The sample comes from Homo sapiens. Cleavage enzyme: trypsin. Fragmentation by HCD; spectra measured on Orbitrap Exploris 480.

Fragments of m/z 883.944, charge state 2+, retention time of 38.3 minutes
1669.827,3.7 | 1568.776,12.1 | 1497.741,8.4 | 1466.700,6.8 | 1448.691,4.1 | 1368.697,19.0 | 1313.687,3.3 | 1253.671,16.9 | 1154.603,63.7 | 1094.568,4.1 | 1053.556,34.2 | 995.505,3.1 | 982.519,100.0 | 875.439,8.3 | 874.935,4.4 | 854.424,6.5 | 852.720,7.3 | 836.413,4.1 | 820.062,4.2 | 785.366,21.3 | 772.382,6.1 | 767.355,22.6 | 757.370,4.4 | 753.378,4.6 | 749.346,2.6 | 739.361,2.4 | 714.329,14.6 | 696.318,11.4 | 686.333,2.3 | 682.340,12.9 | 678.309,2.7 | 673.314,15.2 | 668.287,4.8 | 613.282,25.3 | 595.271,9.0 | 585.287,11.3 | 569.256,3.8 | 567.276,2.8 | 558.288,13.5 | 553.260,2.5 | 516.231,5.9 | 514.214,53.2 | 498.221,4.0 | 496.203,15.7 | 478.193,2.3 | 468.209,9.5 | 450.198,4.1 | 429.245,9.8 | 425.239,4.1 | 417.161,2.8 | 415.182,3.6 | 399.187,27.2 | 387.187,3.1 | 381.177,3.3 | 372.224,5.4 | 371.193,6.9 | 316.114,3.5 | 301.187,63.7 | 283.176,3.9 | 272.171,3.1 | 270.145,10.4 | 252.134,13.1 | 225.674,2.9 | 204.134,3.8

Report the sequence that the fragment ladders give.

Precursor (2+) at m/z 883.944: neutral mass 1765.873 Da.

y series, C-terminal end first, starting from the mass of water plus a proton (19.018):
y2 204.134: +185.116 = a gap (could be G + K, in either order)
y3 301.187: +97.053 = P
y4 372.224: +71.037 = A
y5 429.245: +57.021 = G
y6 558.288: +129.043 = E
y7 673.314: +115.026 = D
y8 772.382: +99.068 = V
y10 982.519: +210.137 = a gap (could be L/I + P, in either order)
y11 1053.556: +71.037 = A
y12 1154.603: +101.047 = T
y13 1253.671: +99.068 = V
y14 1368.697: +115.026 = D
y15 1497.741: +129.044 = E
y16 1568.776: +71.035 = A
y17 1669.827: +101.051 = T
Remaining mass between the last y ion and MH+: 97.05 = P

b fragments, read from the N-terminus, starting with one proton (1.007):
b ion 270.145: +269.138 = an unassigned stretch
b ion 399.187: +129.042 = E
b ion 514.214: +115.027 = D
b ion 613.282: +99.068 = V
b ion 714.329: +101.047 = T
b ion 785.366: +71.037 = A
b ion 995.505: +210.139 = a gap (could be L/I + P, in either order)
b ion 1094.568: +99.063 = V
b ion 1466.700: +372.132 = an unassigned stretch
Interval from the last b ion to the full peptide (MH+ less H2O): 282.17 = an unassigned stretch

The steps fix PTAEDVTA[210.139]VDEGAP[185.116], where a mass stands for residues that they leave open.

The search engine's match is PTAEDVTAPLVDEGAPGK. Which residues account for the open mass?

210.139 Da is PL, whose residues add up to 210.137.
185.116 Da is GK, whose residues add up to 185.116.
Total: 1765.873 Da calculated, 1765.873 Da from the precursor.

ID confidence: confident, 99%
Matched peaks: 204.134 (y2 +GK), 301.187 (y3 +P), 372.224 (y4 +A), 429.245 (y5 +G), 558.288 (y6 +E), 673.314 (y7 +D), 772.382 (y8 +V), 982.519 (y10 +PL), 1053.556 (y11 +A), 1154.603 (y12 +T), 1253.671 (y13 +V), 1368.697 (y14 +D), 1497.741 (y15 +E), 1568.776 (y16 +A), 1669.827 (y17 +T), 270.145 (b3 +PTA), 399.187 (b4 +E), 514.214 (b5 +D), 613.282 (b6 +V), 714.329 (b7 +T), 785.366 (b8 +A), 995.505 (b10 +PL), 1094.568 (b11 +V), 1466.700 (b15), 283.176 (y3-H2O), 252.134 (b3-H2O), 381.177 (b4-H2O), 496.203 (b5-H2O), 595.271 (b6-H2O), 696.318 (b7-H2O), 767.355 (b8-H2O), 1448.691 (b15-H2O), 371.193 (a4), 585.287 (a6), 686.333 (a7), 757.370 (a8), 874.935 (p-H2O 2+), 316.114 (int. AED), 387.187 (int. DVTA), 415.182 (int. AEDV), 417.161 (int. TAED), 425.239 (int. PLVD), 875.439 (p-H2O 2+ isotope)